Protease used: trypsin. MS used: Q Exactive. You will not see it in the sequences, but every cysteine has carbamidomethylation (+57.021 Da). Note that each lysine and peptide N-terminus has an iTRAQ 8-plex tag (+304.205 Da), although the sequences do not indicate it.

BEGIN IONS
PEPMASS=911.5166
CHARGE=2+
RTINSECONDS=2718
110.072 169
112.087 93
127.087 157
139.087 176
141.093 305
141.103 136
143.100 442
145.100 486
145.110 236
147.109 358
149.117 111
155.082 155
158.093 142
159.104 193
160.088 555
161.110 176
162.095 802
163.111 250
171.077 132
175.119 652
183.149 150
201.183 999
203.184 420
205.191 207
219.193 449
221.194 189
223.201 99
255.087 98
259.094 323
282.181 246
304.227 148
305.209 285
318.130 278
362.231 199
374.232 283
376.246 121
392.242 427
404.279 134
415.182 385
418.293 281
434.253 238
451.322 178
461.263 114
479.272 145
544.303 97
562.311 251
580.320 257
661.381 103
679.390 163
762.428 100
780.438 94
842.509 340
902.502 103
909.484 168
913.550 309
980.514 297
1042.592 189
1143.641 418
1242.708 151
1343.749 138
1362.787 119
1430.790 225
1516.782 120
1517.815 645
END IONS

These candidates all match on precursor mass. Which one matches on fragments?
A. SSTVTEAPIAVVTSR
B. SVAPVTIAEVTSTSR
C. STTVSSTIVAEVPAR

The answer is SSTVTEAPIAVVTSR, option A. Matched fragment ions of the b and y series: 15 for A, 3 for B and 5 for C.

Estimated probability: 0.99
What each peak is: 112.087 -> R-NH3 immonium, 158.093 -> y1-NH3, 175.119 -> y1, 282.181 -> internal API, 392.242 -> b1, 461.263 -> b2-H2O, 479.272 -> b2, 544.303 -> y5-NH3, 562.311 -> b3-H2O, 580.320 -> b3, 661.381 -> b4-H2O, 679.390 -> b4, 762.428 -> b5-H2O, 780.438 -> b5, 842.509 -> y8, 902.502 -> precursor-H2O^2, 909.484 -> b6, 913.550 -> y9, 980.514 -> b7, 1042.592 -> y10, 1143.641 -> y11, 1242.708 -> y12, 1343.749 -> y13, 1430.790 -> y14